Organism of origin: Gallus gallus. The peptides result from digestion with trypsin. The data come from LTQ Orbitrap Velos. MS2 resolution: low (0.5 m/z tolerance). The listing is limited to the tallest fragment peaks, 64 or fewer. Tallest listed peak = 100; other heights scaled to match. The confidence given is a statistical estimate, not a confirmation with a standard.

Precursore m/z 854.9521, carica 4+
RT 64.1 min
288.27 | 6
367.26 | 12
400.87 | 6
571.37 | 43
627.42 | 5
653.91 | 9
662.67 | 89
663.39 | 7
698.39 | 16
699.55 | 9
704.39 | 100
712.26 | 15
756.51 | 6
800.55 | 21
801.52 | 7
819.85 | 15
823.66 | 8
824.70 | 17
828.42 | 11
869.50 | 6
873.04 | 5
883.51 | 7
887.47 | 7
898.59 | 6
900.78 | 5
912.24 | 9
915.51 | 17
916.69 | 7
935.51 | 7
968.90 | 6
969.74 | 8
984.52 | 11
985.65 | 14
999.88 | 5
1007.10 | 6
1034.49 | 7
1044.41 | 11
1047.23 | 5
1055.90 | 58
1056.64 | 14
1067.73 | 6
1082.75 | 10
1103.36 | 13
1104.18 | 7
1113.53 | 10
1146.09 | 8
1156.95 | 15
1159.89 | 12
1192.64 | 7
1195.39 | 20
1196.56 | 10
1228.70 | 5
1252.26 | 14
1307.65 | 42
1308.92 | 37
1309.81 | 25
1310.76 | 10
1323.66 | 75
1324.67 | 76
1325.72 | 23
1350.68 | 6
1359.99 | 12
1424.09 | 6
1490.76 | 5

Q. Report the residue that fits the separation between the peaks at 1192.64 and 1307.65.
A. A residue mass of 115.03, that of aspartate (D), matches the observed gap of 115.01.

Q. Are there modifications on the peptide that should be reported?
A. No modifications to list.

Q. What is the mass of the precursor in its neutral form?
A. Result 3415.779 Da; calc: (m/z − 1.00728) × 4.

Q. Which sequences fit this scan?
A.
* NVREATESFASDPITYRPVAIALDTKGPEIR: 99%

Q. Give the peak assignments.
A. 288.27 [y2] | 571.37 [y5] | 800.55 [y7] | 915.51 [y8] | 1007.10 [y18++] | 1055.90 [y19++] | 704.39 [y19+++] | 1113.53 [y20++] | 1156.95 [y21++] | 887.47 [b8] | 1034.49 [b9] | 1192.64 [b11] | 1307.65 [b12] | 969.74 [b17++] | 1067.73 [b19++] | 712.26 [b19+++] | 1103.36 [b20++] | 1159.89 [b21++] | 1195.39 [b22++] | 1359.99 [b25++] | 898.59 [y8-NH3] | 869.50 [b8-H2O] | 1308.92 [b24++ or y24++] | 801.52 [y7 13C] | 916.69 [y8 13C]

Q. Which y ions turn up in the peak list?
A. y2, y5, y7, y8, y18, y19, y20 and y21.

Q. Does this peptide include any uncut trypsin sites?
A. The chain stayed uncut after R3 and K26, which makes 2.

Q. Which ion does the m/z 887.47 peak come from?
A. m/z 887.47 is assigned as b8, that is, the first 8 residues (NVREATES), charge 1+.